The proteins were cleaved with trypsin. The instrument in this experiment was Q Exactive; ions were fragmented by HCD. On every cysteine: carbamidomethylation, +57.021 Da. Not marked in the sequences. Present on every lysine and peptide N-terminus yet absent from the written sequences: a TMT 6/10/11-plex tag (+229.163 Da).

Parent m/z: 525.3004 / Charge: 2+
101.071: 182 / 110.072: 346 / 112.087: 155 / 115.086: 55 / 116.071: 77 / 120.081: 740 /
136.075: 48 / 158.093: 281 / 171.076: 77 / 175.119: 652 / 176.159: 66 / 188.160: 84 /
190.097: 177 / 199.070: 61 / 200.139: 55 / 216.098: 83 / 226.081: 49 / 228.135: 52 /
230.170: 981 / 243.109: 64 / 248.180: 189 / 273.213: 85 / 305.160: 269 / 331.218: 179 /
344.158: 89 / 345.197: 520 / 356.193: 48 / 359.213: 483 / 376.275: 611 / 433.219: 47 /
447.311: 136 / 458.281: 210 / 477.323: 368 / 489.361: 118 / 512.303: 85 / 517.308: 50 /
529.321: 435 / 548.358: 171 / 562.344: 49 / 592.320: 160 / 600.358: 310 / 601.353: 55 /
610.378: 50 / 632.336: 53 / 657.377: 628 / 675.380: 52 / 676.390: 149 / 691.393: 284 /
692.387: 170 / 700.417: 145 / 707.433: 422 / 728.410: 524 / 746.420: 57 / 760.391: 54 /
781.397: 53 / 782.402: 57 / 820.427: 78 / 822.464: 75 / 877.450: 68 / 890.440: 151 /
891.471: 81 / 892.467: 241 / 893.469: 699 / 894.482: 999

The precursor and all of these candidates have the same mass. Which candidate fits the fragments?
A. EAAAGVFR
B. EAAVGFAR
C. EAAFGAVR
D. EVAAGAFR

Answer: D

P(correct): 99%
Fragment matches: 175.12 -> y1 | 592.32 -> y6 | 691.39 -> y7 | 359.21 -> b1 | 458.28 -> b2 | 529.32 -> b3 | 600.36 -> b4 | 657.38 -> b5 | 728.41 -> b6 | 158.09 -> y1-17 | 305.16 -> y2-17 | 433.22 -> y4-17 | 331.22 -> a1 | 700.42 -> a6 | 112.09 -> imm(R-17) | 120.08 -> imm(F) | 230.17 -> intact tag